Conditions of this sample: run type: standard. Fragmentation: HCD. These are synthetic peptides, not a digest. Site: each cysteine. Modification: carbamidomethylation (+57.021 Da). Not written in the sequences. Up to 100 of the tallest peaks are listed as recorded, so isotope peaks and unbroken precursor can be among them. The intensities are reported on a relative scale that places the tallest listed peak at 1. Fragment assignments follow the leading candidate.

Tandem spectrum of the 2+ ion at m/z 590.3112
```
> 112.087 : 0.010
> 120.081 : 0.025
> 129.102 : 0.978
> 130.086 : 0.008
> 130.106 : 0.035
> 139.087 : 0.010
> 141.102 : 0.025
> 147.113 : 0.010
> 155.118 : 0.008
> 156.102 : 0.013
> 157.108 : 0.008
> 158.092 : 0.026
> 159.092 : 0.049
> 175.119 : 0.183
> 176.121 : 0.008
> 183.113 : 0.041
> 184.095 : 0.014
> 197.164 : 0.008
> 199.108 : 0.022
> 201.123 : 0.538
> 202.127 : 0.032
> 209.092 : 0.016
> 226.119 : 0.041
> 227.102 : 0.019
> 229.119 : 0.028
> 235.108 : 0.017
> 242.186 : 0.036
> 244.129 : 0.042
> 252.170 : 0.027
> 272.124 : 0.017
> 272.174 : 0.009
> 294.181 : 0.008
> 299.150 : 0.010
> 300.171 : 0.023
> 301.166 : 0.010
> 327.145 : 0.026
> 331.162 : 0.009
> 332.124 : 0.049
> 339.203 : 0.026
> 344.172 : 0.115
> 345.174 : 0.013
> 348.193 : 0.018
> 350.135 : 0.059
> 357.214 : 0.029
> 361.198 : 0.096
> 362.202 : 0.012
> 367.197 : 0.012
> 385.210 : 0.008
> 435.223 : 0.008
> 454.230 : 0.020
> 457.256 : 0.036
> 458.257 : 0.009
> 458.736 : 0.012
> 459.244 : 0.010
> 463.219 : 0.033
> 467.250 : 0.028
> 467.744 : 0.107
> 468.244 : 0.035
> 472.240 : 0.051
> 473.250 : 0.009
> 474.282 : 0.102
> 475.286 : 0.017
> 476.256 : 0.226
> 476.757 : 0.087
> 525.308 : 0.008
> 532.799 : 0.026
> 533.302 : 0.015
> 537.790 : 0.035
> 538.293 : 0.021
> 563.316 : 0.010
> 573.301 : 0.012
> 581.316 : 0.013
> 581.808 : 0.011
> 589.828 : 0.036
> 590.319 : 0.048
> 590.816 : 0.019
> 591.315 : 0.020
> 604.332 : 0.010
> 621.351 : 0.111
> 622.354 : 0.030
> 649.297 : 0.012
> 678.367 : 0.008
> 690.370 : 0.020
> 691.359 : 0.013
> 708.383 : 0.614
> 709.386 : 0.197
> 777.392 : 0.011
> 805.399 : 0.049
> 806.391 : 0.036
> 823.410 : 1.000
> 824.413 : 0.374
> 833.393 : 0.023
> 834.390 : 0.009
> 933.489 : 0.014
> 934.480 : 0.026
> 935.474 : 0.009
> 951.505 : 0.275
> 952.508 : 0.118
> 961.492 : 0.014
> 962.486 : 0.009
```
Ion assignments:
m/z 175.119: y1 +R
m/z 361.198: y2 +W
m/z 474.282: y3 +L
m/z 621.351: y4 +F
m/z 708.383: y5 +S
m/z 823.410: y6 +D
m/z 951.505: y7 +K
m/z 476.256: y7^2
m/z 532.799: y8^2 +L
m/z 229.119: b2 +DL
m/z 357.214: b3 +K
m/z 472.240: b4 +D
m/z 157.108: y1-H2O
m/z 158.092: y1-NH3
m/z 344.172: y2-NH3
m/z 457.256: y3-NH3
m/z 690.370: y5-H2O
m/z 691.359: y5-NH3
m/z 805.399: y6-H2O
m/z 806.391: y6-NH3
m/z 933.489: y7-H2O
m/z 934.480: y7-NH3
m/z 467.250: y7-H2O^2
m/z 467.744: y7-NH3^2
m/z 339.203: b3-H2O
m/z 454.230: b4-H2O
m/z 201.123: a2
m/z 235.108: SF internal
m/z 242.186: LK internal
m/z 244.129: KD internal
m/z 272.174: LW-CO internal
m/z 300.171: LW internal
m/z 331.162: KDS internal
m/z 332.124: DSF-H2O internal
m/z 348.193: SFL internal
m/z 350.135: DSF internal
m/z 463.219: DSFL internal
m/z 112.087: imm R-NH3
m/z 120.081: imm F
m/z 159.092: imm W
m/z 176.121: y1+i
m/z 202.127: a2+i
m/z 345.174: y2-NH3+i
m/z 362.202: y2+i
m/z 458.257: y3-NH3+i
m/z 468.244: y7-NH3^2+i
m/z 475.286: y3+i
m/z 476.757: y7^2+i
m/z 533.302: y8^2+i
m/z 622.354: y4+i
m/z 709.386: y5+i
m/z 824.413: y6+i
m/z 952.508: y7+i
Best hit: DLKDSFLWR
Probability correct: 0.99
Other possibilities: none found
Modified residues: none; Molecular formula: C55H82N14O15; Intensity explained: 75%; Bonds covered: 8 of 8; Precursor neutral mass: 1178.608 Da; Order not fixed by the main ion series: none